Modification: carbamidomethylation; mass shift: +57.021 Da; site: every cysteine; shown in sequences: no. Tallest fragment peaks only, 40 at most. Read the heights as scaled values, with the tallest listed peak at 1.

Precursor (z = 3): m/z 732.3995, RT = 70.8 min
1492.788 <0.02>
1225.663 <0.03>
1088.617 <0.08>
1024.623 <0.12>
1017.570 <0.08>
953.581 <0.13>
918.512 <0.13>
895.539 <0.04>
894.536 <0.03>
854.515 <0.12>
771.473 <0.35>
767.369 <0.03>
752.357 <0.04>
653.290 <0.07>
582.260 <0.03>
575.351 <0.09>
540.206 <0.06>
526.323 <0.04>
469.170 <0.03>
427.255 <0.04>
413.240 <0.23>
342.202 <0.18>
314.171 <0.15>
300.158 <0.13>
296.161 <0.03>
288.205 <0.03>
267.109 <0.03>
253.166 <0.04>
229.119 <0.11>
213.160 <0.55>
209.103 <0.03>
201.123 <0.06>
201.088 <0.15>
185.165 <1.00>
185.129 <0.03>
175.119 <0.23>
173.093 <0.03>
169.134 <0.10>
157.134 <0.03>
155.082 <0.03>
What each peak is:
175.119 y1
288.205 y2
575.351 y5
771.473 y7
918.512 y8
1017.570 y9
1088.617 y10
1225.663 y11
213.160 b2
342.202 b3
413.240 b4
526.323 b5
854.515 y8-CH4SO
953.581 y9-CH4SO
1024.623 y10-CH4SO
185.165 a2
157.134 internal AI-CO
173.093 internal EA-CO
185.129 internal AI
201.088 internal EA
201.123 internal LS
209.103 internal HA
229.119 internal VE
267.109 internal EH
296.161 internal EAI-H2O
300.158 internal VEA
314.171 internal EAI
427.255 internal EAIL
469.170 internal SDEH
Candidates, best first:
* IVEAILSDEHAVM[Oxidation]PVSTVLR (confidence 99%)
Elemental formula: C96H163N25O31S; Calculated monoisotopic mass: 2194.1668 Da; Error: +4.5 ppm; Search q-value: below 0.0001; Order taken from the database: I1-V2, L6-E9, P14-V15, S16-V18

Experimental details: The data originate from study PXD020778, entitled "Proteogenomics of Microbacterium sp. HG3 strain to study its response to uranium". Species: Microbacterium sp. Sample details: strain: HG3. The digestion used trypsin. The spectra were recorded on Q Exactive HF.